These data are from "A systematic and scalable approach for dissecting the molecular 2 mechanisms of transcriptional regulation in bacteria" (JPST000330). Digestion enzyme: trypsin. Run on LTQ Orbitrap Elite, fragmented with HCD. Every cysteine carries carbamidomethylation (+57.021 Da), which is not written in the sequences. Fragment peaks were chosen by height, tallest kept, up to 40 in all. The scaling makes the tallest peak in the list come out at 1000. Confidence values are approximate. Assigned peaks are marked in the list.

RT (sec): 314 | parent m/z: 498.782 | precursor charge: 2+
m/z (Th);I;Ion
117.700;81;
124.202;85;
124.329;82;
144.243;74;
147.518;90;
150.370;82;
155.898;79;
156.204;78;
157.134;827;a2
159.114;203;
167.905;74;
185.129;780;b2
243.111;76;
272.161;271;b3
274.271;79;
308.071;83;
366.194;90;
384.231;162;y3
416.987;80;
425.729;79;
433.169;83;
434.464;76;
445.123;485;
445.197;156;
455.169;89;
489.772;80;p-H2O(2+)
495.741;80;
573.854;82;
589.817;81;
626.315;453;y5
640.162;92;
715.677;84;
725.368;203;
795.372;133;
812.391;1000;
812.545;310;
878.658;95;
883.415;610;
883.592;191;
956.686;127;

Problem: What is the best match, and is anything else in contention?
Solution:
* IASVQNTQK[+8.0142] [98%]